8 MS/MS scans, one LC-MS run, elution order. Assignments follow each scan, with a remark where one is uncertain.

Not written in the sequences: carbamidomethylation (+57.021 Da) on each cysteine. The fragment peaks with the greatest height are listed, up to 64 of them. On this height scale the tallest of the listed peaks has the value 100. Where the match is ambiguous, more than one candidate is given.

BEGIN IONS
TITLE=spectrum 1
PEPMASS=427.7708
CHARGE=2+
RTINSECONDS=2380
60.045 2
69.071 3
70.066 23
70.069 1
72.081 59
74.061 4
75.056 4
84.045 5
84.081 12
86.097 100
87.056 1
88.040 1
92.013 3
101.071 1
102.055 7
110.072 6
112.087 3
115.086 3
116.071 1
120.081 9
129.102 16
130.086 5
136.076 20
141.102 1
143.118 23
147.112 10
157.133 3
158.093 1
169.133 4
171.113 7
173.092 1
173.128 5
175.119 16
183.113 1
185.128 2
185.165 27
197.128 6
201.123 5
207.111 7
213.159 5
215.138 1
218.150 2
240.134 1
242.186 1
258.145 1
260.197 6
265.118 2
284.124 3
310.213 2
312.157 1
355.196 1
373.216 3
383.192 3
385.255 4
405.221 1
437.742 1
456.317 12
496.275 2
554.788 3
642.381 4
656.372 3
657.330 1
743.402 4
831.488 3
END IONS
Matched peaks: 147.112 y1, 260.197 y2, 456.317 y4, 642.381 y6, 213.159 b2, 496.275 b5, 129.102 y1-H2O, 130.086 y1-NH3, 242.186 y2-H2O, 185.165 a2, 157.133 int. LA-CO, 169.133 int. PV-CO, 185.128 int. LA, 197.128 int. PV, 284.124 int. ADP, 310.213 int. PVL, 312.157 int. DPV, 383.192 int. ADPV, 70.066 imm P, 72.081 imm V, 84.081 imm K-NH3, 86.097 imm L/I, 88.040 imm D
Suggested sequence: VLADPVLK, moderate, 70%
Looks chimeric with: ISGVDLPR (2+, m/z 428.75): 175.119 y1, 201.123 b2, 258.145 b3, 385.255 y3, 656.372 y6, 743.402 y7

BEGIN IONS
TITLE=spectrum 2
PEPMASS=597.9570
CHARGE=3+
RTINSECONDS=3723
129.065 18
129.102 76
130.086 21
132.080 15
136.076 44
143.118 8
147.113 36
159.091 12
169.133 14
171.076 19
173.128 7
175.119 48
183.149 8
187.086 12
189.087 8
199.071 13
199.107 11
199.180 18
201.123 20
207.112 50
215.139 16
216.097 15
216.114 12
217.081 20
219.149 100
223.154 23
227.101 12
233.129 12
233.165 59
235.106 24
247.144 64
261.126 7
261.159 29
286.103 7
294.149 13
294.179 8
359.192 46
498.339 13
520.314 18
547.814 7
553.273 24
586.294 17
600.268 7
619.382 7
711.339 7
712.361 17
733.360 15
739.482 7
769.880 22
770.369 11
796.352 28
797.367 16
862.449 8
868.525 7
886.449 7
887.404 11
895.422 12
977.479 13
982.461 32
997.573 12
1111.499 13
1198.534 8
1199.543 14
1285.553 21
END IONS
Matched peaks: no ion series assigned
Suggested sequence: none found

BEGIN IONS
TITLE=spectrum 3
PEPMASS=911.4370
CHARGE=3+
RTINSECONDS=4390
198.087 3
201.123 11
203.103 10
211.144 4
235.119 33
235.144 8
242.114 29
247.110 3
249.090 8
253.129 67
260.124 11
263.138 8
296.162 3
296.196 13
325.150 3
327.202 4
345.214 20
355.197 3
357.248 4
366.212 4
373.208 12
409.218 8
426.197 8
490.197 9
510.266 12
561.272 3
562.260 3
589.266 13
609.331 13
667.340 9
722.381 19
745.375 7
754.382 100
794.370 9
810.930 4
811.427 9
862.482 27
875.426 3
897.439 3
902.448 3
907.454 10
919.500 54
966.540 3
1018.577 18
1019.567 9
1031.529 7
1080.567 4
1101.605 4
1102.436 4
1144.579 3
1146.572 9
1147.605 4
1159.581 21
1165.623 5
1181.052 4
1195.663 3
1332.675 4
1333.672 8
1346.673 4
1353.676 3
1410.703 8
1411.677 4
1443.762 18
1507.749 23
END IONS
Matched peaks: no ion series assigned
Suggested sequence: none found
Some peaks fit a peptide that may have been co-isolated: VTLPGSTM[Oxidation]VGPGVVTSFR (2+, m/z 910.99): 201.123 b2, 409.218 y3, 510.266 y4, 609.331 y5, 862.482 y8, 919.500 y9, 1353.676 y13, 1410.703 y14, 1507.749 y15

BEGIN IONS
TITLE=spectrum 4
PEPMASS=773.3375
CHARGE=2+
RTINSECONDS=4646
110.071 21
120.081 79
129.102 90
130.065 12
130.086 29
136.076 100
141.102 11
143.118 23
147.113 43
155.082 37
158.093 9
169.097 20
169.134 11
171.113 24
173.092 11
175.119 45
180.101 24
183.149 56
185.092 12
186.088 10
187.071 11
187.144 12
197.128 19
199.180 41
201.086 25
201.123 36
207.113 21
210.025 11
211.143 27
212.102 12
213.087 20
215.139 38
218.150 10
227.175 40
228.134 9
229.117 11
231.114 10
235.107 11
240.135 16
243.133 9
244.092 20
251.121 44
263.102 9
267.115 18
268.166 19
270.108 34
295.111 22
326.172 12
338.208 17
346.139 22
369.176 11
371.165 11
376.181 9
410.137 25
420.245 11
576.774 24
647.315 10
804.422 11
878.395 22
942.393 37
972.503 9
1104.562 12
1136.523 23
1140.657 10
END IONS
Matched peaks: 147.113 y1, 376.181 y4, 1136.523 y11, 295.111 b2, 410.137 b3, 129.102 y1-H2O, 130.086 y1-NH3, 231.114 b2-CH4SO, 346.139 b3-CH4SO, 267.115 a2, 120.081 imm F
Suggested sequence: M[Oxidation]FDPLGFNTMGGDK, weak, 60%; alternatively MFDPLGFNTM[Oxidation]GGDK, very weak, 30%
Too few site-determining ions to place the modification firmly.

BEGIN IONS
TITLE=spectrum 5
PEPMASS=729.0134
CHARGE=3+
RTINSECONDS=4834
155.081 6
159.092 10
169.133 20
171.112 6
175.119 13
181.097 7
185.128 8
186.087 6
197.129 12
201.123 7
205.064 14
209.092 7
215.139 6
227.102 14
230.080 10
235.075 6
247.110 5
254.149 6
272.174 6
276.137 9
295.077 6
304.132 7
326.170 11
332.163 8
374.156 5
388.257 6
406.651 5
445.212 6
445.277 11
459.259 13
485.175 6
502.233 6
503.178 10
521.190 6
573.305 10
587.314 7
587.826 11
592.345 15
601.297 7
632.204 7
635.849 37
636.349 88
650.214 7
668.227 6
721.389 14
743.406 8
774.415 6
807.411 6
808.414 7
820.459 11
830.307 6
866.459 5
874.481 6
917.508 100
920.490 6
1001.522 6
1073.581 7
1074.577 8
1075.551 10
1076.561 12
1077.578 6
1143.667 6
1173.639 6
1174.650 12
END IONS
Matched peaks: no ion series assigned
Suggested sequence: unassigned

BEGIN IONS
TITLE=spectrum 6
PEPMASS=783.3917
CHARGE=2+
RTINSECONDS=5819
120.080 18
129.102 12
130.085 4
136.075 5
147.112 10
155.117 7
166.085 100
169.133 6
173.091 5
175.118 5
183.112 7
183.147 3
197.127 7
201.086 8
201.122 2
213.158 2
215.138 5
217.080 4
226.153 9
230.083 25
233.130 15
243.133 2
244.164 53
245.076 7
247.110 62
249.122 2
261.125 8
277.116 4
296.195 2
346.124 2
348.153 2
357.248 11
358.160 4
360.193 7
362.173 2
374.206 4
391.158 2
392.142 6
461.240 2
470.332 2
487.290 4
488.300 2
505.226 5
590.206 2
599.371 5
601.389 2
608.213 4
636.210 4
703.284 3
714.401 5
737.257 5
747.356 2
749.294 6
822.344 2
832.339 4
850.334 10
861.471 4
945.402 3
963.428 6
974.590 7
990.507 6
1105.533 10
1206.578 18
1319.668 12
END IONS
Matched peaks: no ion series assigned
Suggested sequence: unknown

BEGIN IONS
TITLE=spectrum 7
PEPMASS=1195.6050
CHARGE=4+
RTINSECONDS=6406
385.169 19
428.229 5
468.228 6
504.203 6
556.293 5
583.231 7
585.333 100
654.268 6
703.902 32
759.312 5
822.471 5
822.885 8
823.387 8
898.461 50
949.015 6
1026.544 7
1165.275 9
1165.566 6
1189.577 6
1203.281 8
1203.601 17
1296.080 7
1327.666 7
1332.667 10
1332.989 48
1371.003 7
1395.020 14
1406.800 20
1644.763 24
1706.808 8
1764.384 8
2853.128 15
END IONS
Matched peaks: no ion series assigned
Suggested sequence: not identified

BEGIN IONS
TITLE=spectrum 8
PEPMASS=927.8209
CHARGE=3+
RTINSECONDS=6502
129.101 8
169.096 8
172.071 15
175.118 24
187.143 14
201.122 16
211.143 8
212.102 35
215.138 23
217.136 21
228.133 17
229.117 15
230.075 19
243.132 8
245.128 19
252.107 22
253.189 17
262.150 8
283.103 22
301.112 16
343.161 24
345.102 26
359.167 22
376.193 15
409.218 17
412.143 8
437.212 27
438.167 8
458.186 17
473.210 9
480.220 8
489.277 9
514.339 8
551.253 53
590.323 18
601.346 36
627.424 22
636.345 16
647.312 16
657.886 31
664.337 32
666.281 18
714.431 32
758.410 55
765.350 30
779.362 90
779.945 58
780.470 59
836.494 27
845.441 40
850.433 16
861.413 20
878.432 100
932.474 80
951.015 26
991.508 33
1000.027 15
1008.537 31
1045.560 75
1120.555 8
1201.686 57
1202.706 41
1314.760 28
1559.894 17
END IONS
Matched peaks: no ion series assigned
Suggested sequence: no confident match

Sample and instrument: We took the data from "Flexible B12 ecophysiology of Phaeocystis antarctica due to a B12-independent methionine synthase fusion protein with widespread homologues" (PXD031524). The sample was sourced from Phaeocystis antarctica. Tryptic digests of culture proteins; trap and C18 reverse-phase nano-LC (140 min gradient) on a Q Exactive Orbitrap, data-dependent top-10 MS2, label-free. Cleavage enzyme: trypsin. MS/MS acquired on Q Exactive.